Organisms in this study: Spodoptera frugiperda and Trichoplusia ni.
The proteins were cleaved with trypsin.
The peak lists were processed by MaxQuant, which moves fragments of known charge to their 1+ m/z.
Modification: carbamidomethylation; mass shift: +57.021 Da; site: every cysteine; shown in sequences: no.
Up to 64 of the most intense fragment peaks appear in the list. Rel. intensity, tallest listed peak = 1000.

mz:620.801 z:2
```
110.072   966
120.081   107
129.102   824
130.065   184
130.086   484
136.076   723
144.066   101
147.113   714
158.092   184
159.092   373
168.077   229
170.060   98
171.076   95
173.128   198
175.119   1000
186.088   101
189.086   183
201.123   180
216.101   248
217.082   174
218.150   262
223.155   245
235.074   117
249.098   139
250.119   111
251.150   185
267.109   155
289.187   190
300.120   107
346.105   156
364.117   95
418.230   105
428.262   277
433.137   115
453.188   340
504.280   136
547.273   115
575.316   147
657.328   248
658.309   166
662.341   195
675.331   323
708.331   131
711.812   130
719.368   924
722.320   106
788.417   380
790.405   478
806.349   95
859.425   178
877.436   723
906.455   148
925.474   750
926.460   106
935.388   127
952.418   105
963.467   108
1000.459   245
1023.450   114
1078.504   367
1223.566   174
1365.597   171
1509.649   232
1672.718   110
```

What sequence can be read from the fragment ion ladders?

Charge 2+ and m/z 620.801 put the neutral mass of the precursor at 1239.587 Da.

y series read C-terminus first; origin at water plus a proton (19.018):
y1 147.113: +128.095 = K
y2 218.150: +71.037 = A
y3 289.187: +71.037 = A
y4 418.230: +129.043 = E
y5 547.273: +129.043 = E
y6 675.331: +128.058 = Q
y7 788.417: +113.086 = L/I
y8 925.474: +137.057 = H
Whole peptide (MH+) minus the last y ion: 315.12 = perhaps E + W (order unknown)

b ladder, read from the N-terminal end, beginning with a proton (1.007):
b ion 453.188: +452.181 = unidentified residues
b ion 952.418: +499.230 = unidentified residues
b ion 1023.450: +71.032 = A
From the end of the b ladder to the whole peptide (MH+, less water): 199.13 = perhaps A + K (order unknown)

Reading, N- to C-terminus: [gap 315.12]HLQEEAAK (unresolved stretches are given as masses). I and L are not distinguished.

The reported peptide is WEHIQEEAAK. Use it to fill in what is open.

The gap of 315.12 is WE, calculated 315.122.
Peptide mass: 1239.588 Da (calculated).

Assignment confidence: 99%
Interpreted peaks: {"immonium H": 110.07, "y1-H2O+": 129.10, "y8+": 925.47, "y1+": 147.11, "y1-NH3+": 130.09, "y7+": 788.42, "immonium W": 159.09, "b3+": 453.19, "y6+": 675.33, "y2+": 218.15, "y3+": 289.19, "y2-NH3+": 201.12, "y6-NH3+": 658.31, "b7-NH3+": 935.39, "y5+": 547.27, "b8+": 1023.45, "b7+": 952.42, "y4+": 418.23, "b6-NH3+": 806.35}